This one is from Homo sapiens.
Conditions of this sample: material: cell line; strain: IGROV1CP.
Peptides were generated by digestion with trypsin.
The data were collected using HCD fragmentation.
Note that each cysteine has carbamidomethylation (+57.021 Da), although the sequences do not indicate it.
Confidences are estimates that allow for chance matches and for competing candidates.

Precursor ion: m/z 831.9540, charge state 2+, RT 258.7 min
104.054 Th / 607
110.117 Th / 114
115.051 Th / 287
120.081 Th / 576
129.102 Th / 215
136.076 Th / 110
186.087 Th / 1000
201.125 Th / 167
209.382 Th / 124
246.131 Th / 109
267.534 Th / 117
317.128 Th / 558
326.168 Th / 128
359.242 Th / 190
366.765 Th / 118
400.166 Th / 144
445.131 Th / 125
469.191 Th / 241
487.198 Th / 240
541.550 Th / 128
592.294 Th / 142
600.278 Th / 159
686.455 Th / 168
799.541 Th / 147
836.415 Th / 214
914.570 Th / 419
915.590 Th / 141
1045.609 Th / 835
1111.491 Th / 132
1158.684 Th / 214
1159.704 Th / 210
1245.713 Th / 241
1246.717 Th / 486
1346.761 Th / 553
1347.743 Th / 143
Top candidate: [+43.0058]-AAMTSLMDLTLLLAR
Assignment confidence: 0.99
Could also be: n/a
Calculated mass: 1661.8844 Da; Mass error: +5.4 ppm; Share of listed intensity explained: 62%; Backbone bonds with an ion: 10 of 14; Source protein: Tubulin-specific chaperone D (TBCD, Q9BTW9); Observed mass: 1661.893 Da; Residues whose order the peaks leave open: T10-L12, L13-R15
Assignments: imm(M) (104.054) | b_1+ (115.051) | b_2+ (186.087) | int SL (201.125) | b_3+ (317.128) | y_3+ (359.242) | b_4-H2O+ (400.166) | b_5-H2O+ (487.198) | b_6-H2O+ (600.278) | y_6+ (686.455) | y_7+ (799.541) | y_8+ (914.570) | y_9+ (1045.609) | y_10+ (1158.684) | y_11+ (1245.713) | y_12+ (1346.761)